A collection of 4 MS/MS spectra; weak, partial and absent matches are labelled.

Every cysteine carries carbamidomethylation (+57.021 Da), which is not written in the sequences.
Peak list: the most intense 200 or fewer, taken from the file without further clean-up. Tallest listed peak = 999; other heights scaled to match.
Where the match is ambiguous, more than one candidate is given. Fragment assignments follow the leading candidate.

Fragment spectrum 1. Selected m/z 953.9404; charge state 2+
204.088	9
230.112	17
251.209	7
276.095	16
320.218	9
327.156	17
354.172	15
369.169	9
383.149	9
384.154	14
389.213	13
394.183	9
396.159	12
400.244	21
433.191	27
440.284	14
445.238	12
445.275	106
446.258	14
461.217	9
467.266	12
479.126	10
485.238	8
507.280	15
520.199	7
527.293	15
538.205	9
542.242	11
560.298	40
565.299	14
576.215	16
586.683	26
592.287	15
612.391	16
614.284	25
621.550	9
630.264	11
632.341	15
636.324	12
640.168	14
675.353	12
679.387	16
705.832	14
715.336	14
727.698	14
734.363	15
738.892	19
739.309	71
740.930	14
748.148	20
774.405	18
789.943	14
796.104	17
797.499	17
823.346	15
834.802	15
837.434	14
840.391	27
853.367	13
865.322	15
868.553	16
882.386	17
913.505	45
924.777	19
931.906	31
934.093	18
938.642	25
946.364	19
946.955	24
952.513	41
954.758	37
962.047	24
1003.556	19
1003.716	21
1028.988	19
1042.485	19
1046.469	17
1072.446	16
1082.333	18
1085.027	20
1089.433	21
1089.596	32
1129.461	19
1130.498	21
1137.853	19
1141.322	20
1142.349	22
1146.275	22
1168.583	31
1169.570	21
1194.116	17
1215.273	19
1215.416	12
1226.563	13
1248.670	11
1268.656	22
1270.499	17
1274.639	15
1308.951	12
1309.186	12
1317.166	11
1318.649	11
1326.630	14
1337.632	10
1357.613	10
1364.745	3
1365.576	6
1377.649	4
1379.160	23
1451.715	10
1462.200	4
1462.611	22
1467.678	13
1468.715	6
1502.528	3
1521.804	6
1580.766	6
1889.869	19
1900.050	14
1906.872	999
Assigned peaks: -
Sequences that fit: not identified

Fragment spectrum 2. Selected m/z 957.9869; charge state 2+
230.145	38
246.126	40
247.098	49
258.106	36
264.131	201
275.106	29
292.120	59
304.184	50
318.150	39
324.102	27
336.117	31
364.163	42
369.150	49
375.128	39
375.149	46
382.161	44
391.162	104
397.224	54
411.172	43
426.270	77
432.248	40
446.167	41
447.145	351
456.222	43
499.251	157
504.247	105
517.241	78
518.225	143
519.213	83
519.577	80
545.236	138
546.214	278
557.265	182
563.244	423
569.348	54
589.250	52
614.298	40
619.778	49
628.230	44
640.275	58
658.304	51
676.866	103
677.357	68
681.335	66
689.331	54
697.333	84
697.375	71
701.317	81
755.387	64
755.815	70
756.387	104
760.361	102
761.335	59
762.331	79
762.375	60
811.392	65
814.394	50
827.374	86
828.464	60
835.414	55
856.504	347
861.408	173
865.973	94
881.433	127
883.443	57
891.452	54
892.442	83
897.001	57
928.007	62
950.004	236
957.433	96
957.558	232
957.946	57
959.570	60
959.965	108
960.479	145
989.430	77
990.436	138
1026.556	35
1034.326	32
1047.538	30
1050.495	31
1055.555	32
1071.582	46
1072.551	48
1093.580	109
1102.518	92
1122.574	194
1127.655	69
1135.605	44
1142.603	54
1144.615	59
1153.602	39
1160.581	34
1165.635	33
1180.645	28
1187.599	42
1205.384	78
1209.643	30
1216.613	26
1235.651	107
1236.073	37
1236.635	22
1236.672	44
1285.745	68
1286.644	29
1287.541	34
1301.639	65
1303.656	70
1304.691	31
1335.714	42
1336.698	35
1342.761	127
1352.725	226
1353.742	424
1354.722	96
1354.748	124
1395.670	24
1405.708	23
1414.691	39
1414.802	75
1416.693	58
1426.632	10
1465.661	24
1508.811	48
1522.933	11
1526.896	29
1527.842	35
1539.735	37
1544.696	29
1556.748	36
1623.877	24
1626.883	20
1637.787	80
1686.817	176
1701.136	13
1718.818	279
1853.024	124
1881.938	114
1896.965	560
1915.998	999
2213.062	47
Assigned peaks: -
Sequences that fit: no peptide assigned

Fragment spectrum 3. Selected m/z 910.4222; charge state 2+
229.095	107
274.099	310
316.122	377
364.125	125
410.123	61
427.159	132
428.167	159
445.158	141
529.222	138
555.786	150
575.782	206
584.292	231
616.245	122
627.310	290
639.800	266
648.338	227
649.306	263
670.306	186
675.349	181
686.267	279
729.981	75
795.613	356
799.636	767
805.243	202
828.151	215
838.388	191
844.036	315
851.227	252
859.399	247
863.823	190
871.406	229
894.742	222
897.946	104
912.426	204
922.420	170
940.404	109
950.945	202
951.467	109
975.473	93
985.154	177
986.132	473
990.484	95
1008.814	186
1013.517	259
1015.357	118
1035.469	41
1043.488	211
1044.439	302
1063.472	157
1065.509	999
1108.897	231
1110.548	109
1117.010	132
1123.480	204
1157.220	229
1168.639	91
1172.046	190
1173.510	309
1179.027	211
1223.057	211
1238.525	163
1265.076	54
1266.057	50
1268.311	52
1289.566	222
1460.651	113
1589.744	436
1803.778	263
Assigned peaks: -
Sequences that fit: unassigned

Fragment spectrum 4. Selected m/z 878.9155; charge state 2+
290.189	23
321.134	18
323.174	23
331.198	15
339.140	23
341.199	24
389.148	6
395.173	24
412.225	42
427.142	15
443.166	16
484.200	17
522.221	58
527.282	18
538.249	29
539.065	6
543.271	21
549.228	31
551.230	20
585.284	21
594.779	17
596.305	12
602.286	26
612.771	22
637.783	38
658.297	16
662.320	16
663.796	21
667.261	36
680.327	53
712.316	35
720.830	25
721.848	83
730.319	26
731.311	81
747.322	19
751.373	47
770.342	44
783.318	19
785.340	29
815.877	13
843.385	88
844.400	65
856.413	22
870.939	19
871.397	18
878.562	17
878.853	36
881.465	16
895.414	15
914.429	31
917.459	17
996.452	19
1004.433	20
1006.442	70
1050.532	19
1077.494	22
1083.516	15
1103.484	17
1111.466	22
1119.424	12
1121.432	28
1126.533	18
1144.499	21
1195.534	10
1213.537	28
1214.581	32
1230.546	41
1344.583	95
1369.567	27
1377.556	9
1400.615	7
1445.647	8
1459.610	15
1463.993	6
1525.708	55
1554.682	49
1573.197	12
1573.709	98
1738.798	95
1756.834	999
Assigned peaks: -
Sequences that fit: no confident match

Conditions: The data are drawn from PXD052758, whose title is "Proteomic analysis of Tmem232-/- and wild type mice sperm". The sample derives from Mus musculus. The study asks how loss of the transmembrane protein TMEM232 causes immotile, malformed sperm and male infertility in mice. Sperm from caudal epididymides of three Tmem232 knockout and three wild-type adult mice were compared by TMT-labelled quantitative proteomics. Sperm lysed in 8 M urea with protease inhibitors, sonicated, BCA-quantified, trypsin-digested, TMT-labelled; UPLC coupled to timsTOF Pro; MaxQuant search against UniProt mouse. Proteins were digested with trypsin. Instrument for these spectra: timsTOF Pro. Multiply charged fragments may be listed at their singly charged m/z, since the data were charge-deconvoluted.